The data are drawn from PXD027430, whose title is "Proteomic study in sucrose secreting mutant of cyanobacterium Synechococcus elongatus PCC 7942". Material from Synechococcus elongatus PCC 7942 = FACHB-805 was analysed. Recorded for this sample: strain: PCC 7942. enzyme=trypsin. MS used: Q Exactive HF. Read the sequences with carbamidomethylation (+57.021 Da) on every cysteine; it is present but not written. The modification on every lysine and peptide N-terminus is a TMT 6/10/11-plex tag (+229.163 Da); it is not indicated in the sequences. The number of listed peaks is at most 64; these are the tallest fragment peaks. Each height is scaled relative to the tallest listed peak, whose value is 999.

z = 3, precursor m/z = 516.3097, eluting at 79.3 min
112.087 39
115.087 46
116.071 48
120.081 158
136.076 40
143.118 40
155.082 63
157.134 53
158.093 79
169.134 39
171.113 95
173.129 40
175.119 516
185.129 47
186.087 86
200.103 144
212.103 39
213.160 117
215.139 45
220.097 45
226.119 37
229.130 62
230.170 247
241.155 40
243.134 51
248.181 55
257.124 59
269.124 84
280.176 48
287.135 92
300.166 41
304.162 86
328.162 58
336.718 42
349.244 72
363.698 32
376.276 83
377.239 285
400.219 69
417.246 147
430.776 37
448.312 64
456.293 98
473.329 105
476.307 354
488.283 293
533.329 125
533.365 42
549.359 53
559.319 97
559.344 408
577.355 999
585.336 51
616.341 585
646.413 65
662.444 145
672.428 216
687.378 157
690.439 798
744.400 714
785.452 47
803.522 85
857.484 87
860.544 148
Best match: FVTLLGAGAALER
Conf.: 99%
Calculated monoisotopic mass: 1545.9082 Da
Cleavages seen: 12 of 12
Precursor neutral mass: 1545.907 Da
Ion assignments:
112.087	imm. R-NH3
120.081	imm. F
143.118	int. LG-CO
157.134	int. AL-CO
158.093	y1-NH3
171.113	int. LG
175.119	y1
185.129	int. AL
186.087	int. GAG
200.103	int. AGA
215.139	int. TL
230.170	intact tag
243.134	int. LE
257.124	int. GAGA
287.135	y2-NH3
304.162	y2
349.244	a1
363.698	y8-H2O++
377.239	b1
400.219	y3-NH3
417.246	y3
448.312	a2
476.307	b2
488.283	y4
549.359	a3
559.319	y5
559.344	b3-H2O
577.355	b3
616.341	y6
662.444	a4
672.428	b4-H2O
687.378	y7
690.439	b4
744.400	y8
803.522	b5
857.484	y9
860.544	b6